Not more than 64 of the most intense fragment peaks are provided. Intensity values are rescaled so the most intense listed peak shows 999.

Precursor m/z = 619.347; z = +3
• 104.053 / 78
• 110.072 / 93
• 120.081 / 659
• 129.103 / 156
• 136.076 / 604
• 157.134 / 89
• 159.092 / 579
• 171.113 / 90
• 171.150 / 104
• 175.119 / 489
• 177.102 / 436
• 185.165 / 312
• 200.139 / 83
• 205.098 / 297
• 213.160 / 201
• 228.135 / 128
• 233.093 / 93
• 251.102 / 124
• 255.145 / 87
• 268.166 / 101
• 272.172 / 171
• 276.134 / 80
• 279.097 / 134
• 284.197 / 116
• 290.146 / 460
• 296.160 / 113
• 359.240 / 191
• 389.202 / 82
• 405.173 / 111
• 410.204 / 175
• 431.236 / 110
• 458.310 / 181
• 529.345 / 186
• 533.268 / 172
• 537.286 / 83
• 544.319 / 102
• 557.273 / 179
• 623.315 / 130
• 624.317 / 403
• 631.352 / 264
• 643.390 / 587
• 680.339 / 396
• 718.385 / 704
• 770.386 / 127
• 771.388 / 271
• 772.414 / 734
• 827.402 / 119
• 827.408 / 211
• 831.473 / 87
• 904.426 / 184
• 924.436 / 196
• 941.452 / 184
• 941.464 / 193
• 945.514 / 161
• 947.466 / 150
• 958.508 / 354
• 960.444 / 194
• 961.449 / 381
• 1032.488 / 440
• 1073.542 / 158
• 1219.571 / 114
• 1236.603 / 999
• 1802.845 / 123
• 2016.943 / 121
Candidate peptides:
- LVAVEGQLTNISSLQQR, probability 0.99
PTMs: none; Calculated monoisotopic mass: 1855.0163 Da; Explained intensity: 16%; Cleavages seen: 9 of 16; Order taken from the database: L1-V2, V4-T9
Identified fragments:
175.12 → y1
185.17 → a2
213.16 → b2
284.20 → b3
431.24 → y3
544.32 → y4
631.35 → y5
718.39 → y6
831.47 → y7
945.51 → y8

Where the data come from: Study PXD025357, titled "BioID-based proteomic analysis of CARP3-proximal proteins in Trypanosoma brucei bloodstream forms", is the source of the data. Source species: Trypanosoma brucei. Proteolytic enzyme: trypsin. MS/MS acquired on Q Exactive. Fragment m/z values are singly charged equivalents where a charge could be assigned, and as recorded otherwise.